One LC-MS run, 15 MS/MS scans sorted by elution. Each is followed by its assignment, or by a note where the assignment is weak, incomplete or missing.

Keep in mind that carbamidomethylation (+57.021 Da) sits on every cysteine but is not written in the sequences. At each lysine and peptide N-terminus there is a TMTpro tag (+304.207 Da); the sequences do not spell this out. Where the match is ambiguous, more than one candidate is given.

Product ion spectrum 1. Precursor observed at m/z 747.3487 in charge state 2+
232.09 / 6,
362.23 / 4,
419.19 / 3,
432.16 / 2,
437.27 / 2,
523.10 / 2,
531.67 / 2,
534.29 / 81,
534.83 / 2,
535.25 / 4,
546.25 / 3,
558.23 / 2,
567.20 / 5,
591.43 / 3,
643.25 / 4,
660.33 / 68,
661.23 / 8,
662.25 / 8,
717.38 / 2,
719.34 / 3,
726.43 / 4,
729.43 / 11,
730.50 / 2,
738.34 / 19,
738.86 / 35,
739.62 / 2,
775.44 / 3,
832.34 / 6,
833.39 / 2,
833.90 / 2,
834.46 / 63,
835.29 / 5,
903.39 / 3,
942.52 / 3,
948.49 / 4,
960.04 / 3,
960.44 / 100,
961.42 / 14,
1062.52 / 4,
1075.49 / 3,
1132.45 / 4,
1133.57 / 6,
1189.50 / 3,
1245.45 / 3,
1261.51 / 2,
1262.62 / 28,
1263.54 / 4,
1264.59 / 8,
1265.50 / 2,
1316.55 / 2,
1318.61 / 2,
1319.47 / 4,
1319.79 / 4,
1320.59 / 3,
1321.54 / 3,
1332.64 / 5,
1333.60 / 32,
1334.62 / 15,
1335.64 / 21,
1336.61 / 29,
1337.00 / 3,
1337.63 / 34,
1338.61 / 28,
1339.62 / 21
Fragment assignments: 232.09 -> y2 +GR | 432.16 -> y4 +AE | 546.25 -> y5 +N | 660.33 -> y6 +N | 775.44 -> y7 +D | 832.34 -> y8 +G | 903.39 -> y9 +A | 960.44 -> y10 +G | 1075.49 -> y11 +D | 1132.45 -> y12 +G | 362.23 -> b1 +G | 419.19 -> b2 +G | 534.29 -> b3 +D | 591.43 -> b4 +G | 662.25 -> b5 +A | 719.34 -> b6 +G | 834.46 -> b7 +D | 948.49 -> b8 +N | 1062.52 -> b9 +N | 1133.57 -> b10 +A | 1262.62 -> b11 +E | 1319.47 -> b12 +G | 643.25 -> y6-NH3 | 942.52 -> y10-H2O | 1245.45 -> b11-NH3 | 738.34 -> precursor-H2O++ | 661.23 -> y6 13C | 833.39 -> y8 13C | 835.29 -> b7 13C | 961.42 -> y10 13C | 1263.54 -> b11 13C
Rank 1: GGDGAGDNNAEGR (firm)

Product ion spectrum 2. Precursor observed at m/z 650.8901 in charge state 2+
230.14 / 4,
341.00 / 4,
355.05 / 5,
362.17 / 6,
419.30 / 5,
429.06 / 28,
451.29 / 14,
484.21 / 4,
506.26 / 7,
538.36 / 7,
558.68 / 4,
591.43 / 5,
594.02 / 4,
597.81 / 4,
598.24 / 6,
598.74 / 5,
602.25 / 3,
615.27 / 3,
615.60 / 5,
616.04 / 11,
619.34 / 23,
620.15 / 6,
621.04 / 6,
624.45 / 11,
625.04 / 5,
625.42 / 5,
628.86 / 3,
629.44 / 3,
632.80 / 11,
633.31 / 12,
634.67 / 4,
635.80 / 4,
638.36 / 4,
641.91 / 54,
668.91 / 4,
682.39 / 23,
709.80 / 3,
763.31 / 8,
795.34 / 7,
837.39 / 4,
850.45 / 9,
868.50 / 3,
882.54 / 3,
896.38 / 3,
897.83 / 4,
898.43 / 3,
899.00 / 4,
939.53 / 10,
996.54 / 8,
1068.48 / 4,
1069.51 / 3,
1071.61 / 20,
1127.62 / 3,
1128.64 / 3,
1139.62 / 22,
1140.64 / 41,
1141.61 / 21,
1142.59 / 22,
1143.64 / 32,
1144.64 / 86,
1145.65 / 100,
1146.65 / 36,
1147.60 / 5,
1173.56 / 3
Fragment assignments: 451.29 -> y1 +K | 538.36 -> y2 +S | 682.39 -> y4 +GS | 882.54 -> y6 +SL | 939.53 -> y7 +G | 362.17 -> b1 +G | 419.30 -> b2 +G | 506.26 -> b3 +S | 619.34 -> b4 +L | 763.31 -> b6 +GS | 850.45 -> b7 +S | 641.91 -> precursor-H2O++ | 620.15 -> b4 13C
Rank 1: GGSLGSSK (firm)

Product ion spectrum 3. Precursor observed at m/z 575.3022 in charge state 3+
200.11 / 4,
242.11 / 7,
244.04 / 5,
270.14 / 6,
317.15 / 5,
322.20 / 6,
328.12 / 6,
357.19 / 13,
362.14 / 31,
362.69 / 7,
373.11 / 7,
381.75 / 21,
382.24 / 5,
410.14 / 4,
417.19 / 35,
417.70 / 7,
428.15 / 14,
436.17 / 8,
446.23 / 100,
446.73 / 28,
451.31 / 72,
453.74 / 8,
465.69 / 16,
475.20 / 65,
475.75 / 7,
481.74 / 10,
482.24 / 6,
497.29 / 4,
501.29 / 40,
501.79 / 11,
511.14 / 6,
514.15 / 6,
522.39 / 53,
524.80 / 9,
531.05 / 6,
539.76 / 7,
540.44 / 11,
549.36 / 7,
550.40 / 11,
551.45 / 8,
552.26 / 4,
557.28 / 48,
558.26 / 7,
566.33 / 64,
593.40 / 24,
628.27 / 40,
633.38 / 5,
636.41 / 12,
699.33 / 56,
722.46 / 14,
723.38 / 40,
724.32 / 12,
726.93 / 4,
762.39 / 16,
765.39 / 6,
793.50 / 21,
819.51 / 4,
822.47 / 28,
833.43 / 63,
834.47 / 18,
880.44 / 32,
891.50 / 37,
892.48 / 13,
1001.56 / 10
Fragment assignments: 723.38 -> y7 | 362.14 -> y7++ | 891.50 -> y9 +PA | 446.23 -> y9++ | 481.74 -> y10++ +A | 633.38 -> b4 | 762.39 -> b5 +E | 381.75 -> b5++ | 833.43 -> b6 +A | 465.69 -> b7++ +P | 1001.56 -> b8 +A | 501.29 -> b8++ | 726.93 -> b13++ | 382.24 -> y4-H2O | 724.32 -> y7 13C | 834.47 -> b6 13C | 892.48 -> y9 13C
Rank 1: AADAEAPAPPEGAPR (good)

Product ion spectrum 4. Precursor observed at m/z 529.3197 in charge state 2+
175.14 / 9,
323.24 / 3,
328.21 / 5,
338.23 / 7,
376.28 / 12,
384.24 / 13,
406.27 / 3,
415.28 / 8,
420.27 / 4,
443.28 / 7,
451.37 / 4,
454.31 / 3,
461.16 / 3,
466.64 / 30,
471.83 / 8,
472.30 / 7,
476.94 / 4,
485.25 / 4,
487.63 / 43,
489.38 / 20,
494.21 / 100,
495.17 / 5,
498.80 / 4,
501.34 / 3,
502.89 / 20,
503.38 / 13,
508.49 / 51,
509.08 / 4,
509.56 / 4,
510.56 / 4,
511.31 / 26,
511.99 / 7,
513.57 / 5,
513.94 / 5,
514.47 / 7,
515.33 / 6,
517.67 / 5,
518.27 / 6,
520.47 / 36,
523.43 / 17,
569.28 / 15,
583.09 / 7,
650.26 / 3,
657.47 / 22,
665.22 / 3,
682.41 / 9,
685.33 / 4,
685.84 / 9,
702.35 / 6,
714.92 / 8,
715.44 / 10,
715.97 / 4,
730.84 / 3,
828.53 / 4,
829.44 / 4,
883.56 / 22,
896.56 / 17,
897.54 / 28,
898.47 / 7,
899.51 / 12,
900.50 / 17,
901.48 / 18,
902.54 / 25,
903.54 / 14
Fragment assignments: 175.14 -> y1 +R | 472.30 -> y4 +APE | 569.28 -> y5 +P | 682.41 -> y6 +L | 376.28 -> b1 +A | 489.38 -> b2 +L | 657.47 -> b4 +PA | 883.56 -> b6 +PE | 384.24 -> y3-NH3 | 454.31 -> y4-H2O | 520.47 -> precursor-H2O++
Rank 1: ALPAPER (fair)

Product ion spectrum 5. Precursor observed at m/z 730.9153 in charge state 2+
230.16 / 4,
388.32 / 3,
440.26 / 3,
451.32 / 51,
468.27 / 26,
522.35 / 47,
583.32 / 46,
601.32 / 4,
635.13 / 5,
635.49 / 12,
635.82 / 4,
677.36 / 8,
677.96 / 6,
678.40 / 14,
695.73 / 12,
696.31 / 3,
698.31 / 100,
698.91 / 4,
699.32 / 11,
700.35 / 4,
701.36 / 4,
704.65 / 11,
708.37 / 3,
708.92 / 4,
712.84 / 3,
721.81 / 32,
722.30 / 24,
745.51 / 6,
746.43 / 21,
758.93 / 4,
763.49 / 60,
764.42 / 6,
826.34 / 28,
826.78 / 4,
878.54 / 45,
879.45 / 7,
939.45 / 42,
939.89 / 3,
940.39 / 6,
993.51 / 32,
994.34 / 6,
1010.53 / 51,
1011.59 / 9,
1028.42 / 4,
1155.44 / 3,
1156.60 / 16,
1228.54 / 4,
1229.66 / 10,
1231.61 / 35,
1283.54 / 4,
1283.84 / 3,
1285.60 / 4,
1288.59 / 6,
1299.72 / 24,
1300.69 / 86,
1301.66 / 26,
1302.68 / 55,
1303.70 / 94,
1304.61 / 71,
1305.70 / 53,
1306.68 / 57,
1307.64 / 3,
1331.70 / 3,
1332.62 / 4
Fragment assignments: 451.32 -> y1 +K | 522.35 -> y2 +A | 635.49 -> y3 +I | 763.49 -> y4 +Q | 878.54 -> y5 +D | 993.51 -> y6 +D | 468.27 -> b1 +Y | 583.32 -> b2 +D | 698.31 -> b3 +D | 826.34 -> b4 +Q | 939.45 -> b5 +I | 1010.53 -> b6 +A | 745.51 -> y4-H2O | 746.43 -> y4-NH3 | 440.26 -> a1 | 721.81 -> precursor-H2O++ | 764.42 -> y4 13C | 879.45 -> y5 13C | 994.34 -> y6 13C | 1011.59 -> b6 13C
Rank 1: YDDQIAK (firm)

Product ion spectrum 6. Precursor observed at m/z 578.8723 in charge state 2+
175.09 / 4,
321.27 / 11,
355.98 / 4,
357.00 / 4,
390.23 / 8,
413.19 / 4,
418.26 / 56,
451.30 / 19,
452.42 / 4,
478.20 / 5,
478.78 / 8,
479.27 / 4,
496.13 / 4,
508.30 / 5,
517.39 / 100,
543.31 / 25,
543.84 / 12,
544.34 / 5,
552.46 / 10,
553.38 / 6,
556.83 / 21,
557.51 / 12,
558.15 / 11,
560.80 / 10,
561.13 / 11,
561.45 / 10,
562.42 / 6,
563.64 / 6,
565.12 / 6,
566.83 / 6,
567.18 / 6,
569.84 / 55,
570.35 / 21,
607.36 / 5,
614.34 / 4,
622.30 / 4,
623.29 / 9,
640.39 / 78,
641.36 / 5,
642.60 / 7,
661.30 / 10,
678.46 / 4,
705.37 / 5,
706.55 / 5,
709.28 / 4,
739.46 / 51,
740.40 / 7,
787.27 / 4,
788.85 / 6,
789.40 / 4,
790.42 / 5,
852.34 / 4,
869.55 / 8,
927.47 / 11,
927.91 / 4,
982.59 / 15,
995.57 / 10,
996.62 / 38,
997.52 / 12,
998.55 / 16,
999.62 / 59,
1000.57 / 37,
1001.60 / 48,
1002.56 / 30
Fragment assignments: 175.09 -> y1 +R | 543.31 -> y5 | 640.39 -> y6 +P | 739.46 -> y7 +V | 418.26 -> b1 +L | 517.39 -> b2 +V | 614.34 -> b3 +P | 869.55 -> b6 +PGT | 982.59 -> b7 +L | 622.30 -> y6-H2O | 623.29 -> y6-NH3 | 390.23 -> a1 | 569.84 -> precursor-H2O++ | 641.36 -> y6 13C | 740.40 -> y7 13C
Rank 1: LVPPGTLR (firm)

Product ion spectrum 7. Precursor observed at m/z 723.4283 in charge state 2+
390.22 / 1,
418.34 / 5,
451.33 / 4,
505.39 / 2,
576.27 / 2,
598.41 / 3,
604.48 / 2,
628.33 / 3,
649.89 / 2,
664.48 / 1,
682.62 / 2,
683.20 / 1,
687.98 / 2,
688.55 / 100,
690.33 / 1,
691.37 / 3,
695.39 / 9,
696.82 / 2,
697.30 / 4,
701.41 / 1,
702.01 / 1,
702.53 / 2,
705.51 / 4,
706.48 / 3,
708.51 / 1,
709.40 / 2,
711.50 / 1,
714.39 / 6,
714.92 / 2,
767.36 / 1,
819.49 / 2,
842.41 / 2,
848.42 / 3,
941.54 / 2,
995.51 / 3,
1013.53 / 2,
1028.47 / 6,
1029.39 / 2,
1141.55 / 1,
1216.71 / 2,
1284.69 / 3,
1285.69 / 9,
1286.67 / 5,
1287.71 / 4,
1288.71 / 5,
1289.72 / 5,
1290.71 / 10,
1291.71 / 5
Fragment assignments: 451.33 -> y1 +K | 598.41 -> y2 +F | 842.41 -> y4 +DE | 1028.47 -> y6 +SV | 418.34 -> b1 +L | 848.42 -> b5 | 995.51 -> b6 +F | 701.41 -> b4-H2O | 691.37 -> a4 | 714.39 -> precursor-H2O++ | 1029.39 -> y6 13C
Rank 1: LSVDEFK (good)

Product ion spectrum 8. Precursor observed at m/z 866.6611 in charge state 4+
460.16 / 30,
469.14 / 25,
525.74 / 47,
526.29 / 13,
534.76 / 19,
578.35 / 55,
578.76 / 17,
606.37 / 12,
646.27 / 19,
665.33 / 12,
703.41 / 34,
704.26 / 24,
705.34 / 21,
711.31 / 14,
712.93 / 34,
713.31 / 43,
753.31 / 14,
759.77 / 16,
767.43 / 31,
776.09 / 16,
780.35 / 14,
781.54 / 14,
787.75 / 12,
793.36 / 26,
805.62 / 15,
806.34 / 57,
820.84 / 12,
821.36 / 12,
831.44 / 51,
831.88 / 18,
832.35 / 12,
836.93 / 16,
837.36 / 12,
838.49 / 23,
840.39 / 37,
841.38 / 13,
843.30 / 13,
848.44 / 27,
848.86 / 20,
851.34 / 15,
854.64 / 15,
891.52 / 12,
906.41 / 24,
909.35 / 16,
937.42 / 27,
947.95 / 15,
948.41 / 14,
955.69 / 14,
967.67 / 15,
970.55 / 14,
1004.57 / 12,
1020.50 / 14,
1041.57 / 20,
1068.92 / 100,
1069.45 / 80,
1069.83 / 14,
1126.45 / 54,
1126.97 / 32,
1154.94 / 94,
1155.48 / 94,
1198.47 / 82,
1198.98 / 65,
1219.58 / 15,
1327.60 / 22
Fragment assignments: 906.41 -> y16++ | 1020.50 -> y18++ +VE | 1068.92 -> y19++ +P | 713.31 -> y19+++ | 1126.45 -> y20++ +D | 1154.94 -> y21++ +G | 1198.47 -> y22++ +S | 606.37 -> b3 +DAD | 753.31 -> b4 +F | 1327.60 -> b10 | 937.42 -> b6-H2O | 578.35 -> a3
Rank 1: DADFTTLSGDPVEPVYGPRPGDSYDGFER (good)

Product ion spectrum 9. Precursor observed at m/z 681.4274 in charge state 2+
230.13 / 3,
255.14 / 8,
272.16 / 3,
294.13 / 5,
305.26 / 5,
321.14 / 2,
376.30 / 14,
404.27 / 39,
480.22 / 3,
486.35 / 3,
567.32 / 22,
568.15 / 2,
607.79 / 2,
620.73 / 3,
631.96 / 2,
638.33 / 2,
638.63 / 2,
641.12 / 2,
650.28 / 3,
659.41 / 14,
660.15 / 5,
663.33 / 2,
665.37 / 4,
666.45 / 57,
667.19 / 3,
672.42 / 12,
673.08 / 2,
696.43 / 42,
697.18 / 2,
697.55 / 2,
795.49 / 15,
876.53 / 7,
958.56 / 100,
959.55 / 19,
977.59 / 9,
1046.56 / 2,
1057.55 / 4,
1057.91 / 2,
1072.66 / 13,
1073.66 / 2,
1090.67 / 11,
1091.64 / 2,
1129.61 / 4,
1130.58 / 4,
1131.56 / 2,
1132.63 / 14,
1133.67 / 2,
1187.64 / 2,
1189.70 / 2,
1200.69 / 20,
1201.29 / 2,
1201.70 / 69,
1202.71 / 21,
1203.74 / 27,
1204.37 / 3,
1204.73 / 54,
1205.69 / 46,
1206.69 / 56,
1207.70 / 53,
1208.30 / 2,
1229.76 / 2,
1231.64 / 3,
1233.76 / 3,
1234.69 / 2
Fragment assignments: 272.16 -> y2 +PR | 486.35 -> y4 +TL | 696.43 -> y6 +PL | 795.49 -> y7 +V | 958.56 -> y8 +Y | 404.27 -> b1 +V | 567.32 -> b2 +Y | 666.45 -> b3 +V | 876.53 -> b5 +PL | 977.59 -> b6 +T | 1090.67 -> b7 +L | 1187.64 -> b8 +P | 255.14 -> y2-NH3 | 1072.66 -> b7-H2O | 376.30 -> a1 | 638.33 -> a3 | 672.42 -> precursor-H2O++ | 568.15 -> b2 13C | 1091.64 -> b7 13C
Rank 1: VYVPLTLPR (firm)

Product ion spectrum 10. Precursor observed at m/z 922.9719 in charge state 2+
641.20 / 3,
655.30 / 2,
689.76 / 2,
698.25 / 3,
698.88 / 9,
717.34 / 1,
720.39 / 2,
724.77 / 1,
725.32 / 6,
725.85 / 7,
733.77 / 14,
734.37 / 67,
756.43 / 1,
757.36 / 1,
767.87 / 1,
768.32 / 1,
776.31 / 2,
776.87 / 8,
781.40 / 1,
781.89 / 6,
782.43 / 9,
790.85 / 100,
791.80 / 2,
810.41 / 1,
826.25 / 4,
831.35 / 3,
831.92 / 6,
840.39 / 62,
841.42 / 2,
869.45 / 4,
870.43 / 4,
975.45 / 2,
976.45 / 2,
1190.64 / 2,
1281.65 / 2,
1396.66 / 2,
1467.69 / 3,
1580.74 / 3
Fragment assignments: 655.30 -> y5 | 733.77 -> b4 | 1190.64 -> b8
Rank 1: IDEALQTDGFFER (tentative)

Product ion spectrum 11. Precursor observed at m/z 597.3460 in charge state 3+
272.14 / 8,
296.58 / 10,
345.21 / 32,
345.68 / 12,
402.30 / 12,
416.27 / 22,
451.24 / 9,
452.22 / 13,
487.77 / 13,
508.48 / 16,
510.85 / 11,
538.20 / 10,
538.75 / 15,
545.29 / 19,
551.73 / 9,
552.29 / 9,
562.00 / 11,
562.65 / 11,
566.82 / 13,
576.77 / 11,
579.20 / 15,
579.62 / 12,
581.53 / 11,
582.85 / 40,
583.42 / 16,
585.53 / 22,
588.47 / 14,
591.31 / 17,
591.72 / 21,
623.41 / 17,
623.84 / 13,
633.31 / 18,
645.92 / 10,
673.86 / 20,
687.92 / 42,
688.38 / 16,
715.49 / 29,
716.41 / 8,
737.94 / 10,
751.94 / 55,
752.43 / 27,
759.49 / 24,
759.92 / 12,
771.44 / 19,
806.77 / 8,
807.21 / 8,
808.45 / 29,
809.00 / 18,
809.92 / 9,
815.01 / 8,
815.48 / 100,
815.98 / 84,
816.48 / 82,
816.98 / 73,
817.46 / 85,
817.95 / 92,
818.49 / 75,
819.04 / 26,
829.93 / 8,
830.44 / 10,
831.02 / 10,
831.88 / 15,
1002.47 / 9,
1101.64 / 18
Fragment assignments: 416.27 -> y3 +QLR | 545.29 -> y4 +E | 715.49 -> y6 +GI | 1002.47 -> y8 +WT | 1101.64 -> y9 +V | 345.21 -> b3++ +LRD | 487.77 -> b5++ +VW | 566.82 -> b7++ +TG | 623.41 -> b8++ +I | 687.92 -> b9++ +E | 751.94 -> b10++ +Q | 808.45 -> b11++ +L | 771.44 -> b4-NH3 | 716.41 -> y6 13C
Rank 1: LRDVWTGIEQLR (firm)

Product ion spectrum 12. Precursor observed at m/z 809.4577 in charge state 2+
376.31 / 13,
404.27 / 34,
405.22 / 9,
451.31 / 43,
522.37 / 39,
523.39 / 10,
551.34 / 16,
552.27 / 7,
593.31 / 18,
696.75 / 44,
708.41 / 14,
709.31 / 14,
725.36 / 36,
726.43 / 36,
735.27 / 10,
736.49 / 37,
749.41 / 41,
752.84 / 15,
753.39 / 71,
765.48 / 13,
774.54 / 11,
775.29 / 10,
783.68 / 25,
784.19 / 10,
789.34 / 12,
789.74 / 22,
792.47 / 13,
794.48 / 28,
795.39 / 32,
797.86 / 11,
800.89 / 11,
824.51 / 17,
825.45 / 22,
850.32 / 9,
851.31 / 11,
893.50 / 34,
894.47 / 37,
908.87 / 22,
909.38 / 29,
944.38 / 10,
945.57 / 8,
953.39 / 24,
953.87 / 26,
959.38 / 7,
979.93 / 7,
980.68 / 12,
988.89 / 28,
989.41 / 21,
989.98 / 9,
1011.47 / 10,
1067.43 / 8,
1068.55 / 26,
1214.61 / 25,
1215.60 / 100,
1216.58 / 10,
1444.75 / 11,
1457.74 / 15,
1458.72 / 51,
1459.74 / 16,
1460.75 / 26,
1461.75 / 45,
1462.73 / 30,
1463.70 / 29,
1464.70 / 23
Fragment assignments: 725.36 -> y6 | 824.51 -> y7 +V | 953.39 -> y8 +E | 1067.43 -> y10 +GG | 1214.61 -> y11 +F | 404.27 -> b1 +V | 551.34 -> b2 +F | 794.48 -> b5 +GGE | 893.50 -> b6 +V | 708.41 -> y6-NH3 | 376.31 -> a1 | 405.22 -> b1 13C | 552.27 -> b2 13C
Rank 1: VFGGEVPGPIWR (good)

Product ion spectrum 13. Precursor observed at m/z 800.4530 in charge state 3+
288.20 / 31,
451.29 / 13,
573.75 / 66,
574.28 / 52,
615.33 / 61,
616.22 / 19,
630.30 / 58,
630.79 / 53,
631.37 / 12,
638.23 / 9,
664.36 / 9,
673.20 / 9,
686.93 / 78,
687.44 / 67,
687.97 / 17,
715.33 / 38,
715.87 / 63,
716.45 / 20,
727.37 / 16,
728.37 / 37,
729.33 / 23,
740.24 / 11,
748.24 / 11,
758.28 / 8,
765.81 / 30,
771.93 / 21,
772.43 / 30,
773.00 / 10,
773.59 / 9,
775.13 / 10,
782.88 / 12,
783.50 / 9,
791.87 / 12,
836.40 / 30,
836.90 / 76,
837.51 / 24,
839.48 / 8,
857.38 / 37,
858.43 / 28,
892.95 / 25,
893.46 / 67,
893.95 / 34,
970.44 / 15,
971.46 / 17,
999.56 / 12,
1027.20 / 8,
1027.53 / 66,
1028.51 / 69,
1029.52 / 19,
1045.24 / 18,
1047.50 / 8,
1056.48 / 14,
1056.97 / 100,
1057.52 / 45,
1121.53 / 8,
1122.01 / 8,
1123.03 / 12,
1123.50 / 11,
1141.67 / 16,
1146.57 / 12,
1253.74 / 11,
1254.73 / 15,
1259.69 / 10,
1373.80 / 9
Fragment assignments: 288.20 -> y2 +IR | 615.33 -> y5 +PDD | 728.37 -> y6 +L | 857.38 -> y7 +E | 970.44 -> y8 +L | 1027.53 -> y9 +G | 1253.74 -> y11 +LL | 1146.57 -> b8 | 573.75 -> b8++ | 1259.69 -> b9 +L | 630.30 -> b9++ | 686.93 -> b10++ +L | 715.87 -> b11++ +G | 771.93 -> b12++ +L | 836.90 -> b13++ +E | 893.46 -> b14++ +L | 999.56 -> b16++ +PD | 1056.97 -> b17++ +D | 839.48 -> y7-H2O | 616.22 -> y5 13C
Rank 1: RVTEAAVDLLGLELPDDIR (firm)

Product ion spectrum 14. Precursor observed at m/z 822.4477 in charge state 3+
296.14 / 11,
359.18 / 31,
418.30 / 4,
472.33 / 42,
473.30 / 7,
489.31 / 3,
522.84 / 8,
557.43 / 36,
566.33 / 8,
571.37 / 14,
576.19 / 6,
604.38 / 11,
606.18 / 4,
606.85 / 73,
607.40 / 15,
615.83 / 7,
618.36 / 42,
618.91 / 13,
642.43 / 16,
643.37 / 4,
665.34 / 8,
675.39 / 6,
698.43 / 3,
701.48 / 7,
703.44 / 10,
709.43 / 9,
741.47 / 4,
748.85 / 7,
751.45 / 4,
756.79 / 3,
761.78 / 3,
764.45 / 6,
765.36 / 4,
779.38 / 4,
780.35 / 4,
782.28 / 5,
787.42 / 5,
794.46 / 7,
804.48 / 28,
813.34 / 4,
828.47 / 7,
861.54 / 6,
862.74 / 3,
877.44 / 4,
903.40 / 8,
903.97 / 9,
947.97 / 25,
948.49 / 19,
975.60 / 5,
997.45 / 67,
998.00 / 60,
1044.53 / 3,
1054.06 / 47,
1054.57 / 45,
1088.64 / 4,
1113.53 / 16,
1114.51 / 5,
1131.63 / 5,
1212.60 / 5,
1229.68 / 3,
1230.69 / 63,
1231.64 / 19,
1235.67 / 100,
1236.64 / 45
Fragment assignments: 359.18 -> y3 +PSR | 472.33 -> y4 +L | 571.37 -> y5 +V | 642.43 -> y6 +A | 741.47 -> y7 +V | 828.47 -> y8 +S | 975.60 -> y9 +F | 1235.67 -> y11 +PY | 618.36 -> y11++ | 418.30 -> b1 +L | 489.31 -> b2 +A | 604.38 -> b3 +D | 703.44 -> b4 +V | 1044.53 -> b7 +DPE | 1131.63 -> b8 +S | 1230.69 -> b9 +V | 947.97 -> b15++ | 997.45 -> b16++ +V | 1054.06 -> b17++ +L | 1113.53 -> b8-H2O | 1212.60 -> b9-H2O | 473.30 -> y4 13C | 643.37 -> y6 13C | 1114.51 -> b8-H2O 13C | 1231.64 -> b9 13C | 1236.64 -> y11 13C
Rank 1: LADVDPESVPYFSVAVLPSR (firm)

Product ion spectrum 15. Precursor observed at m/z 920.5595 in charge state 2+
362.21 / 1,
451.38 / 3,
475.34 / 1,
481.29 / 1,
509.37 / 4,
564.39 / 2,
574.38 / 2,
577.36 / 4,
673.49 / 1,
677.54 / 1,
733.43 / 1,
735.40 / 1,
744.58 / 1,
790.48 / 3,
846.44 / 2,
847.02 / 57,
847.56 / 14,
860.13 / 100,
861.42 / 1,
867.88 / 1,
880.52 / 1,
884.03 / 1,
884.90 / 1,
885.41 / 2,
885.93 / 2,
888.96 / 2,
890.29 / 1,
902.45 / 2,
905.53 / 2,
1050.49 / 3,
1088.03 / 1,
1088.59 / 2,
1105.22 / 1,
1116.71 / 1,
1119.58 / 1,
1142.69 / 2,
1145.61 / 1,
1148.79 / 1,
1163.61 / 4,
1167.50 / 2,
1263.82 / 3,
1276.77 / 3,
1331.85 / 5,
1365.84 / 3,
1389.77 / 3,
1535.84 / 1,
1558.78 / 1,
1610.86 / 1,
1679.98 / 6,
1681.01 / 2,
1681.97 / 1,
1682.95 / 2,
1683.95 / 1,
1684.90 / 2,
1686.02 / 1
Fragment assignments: 451.38 -> y1 +K | 564.39 -> y2 +L | 677.54 -> y3 +L | 790.48 -> y4 +L | 1331.85 -> y9 | 509.37 -> b2 +GF | 1050.49 -> b7 | 1163.61 -> b8 +L | 1276.77 -> b9 +L | 1389.77 -> b10 +L
Rank 1: GFPESLDLLLK (good)

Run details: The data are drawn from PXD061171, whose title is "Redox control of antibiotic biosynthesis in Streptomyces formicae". Sample source (organism): Streptomyces formicae. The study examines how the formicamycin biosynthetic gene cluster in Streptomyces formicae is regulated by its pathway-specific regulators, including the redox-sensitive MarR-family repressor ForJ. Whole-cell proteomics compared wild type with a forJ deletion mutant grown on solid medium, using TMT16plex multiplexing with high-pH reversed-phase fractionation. The sample: material: whole-cell biomass; medium: SFM agar; time: 5 days growth. The digesting enzyme was trypsin. The peptide ions were fragmented by CID; the mass spectrometer was Orbitrap Eclipse. Low-resolution MS/MS; allow 0.5 m/z on fragment masses.